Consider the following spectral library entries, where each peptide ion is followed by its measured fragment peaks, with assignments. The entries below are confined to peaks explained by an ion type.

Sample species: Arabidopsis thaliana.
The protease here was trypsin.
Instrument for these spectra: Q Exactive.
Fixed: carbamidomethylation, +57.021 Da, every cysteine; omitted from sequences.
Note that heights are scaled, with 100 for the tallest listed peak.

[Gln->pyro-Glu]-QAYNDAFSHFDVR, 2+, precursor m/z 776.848
-----
489.741=11 <y8++>;
536.279=18 <y4>;
558.188=12 <b5-NH3>;
575.212=77 <b5>;
646.251=15 <b6>;
673.349=38 <y5>;
760.379=100 <y6>;
767.848=49 <precursor-H2O++>;
907.448=97 <y7>;
978.484=57 <y8>;
1093.517=56 <y9>;
1279.503=83 <b11>
-----
Confidence: 99%

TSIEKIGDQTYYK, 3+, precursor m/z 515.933
-----
558.296=52 <y9++>;
574.287=18 <y4>;
614.305=15 <y10-NH3++>;
622.811=29 <y10++>;
679.353=37 <y11++>;
702.353=17 <y5>;
722.867=53 <y12++>;
817.387=15 <y6>;
874.399=100 <y7>;
987.480=86 <y8>
-----
Confidence: 99%